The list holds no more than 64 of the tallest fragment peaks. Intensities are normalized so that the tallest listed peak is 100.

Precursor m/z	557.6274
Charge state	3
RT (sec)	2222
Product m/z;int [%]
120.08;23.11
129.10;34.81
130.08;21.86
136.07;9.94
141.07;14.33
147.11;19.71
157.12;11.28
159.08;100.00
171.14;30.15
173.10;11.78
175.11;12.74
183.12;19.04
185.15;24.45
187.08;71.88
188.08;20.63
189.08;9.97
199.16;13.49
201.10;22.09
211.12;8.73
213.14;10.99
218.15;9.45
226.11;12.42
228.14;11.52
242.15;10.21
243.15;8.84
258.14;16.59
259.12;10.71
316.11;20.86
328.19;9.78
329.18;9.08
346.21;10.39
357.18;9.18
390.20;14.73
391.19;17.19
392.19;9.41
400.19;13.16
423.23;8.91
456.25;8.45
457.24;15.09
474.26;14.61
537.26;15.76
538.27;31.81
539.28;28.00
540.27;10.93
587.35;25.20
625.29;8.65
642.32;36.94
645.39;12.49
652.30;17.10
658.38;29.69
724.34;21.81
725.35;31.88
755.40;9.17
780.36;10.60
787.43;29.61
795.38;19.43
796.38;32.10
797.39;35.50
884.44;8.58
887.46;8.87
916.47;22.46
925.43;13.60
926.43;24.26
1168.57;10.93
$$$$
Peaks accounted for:
218.15: y2
346.21: y3
474.26: y4
587.35: y5
658.38: y6
787.43: y7
916.47: y8
243.15: b2
642.32: b5
755.40: b6
884.44: b7
329.18: y3-NH3
456.25: y4-H2O
457.24: y4-NH3
625.29: b5-NH3
Candidate sequences:
* NKLND[Carbamidomethyl]LEEALQQAK: 60%
* [Carbamidomethyl]-NKLNDLEEALQQAK: 10%
Observed mass: 1669.860 Da

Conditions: The material is from Mus musculus. Conditions of this sample: extract: anti-Kv1.2 immunoprecipitate (CHAPS-solubilised). The proteins underwent trypsin digestion. Data acquired on Q Exactive.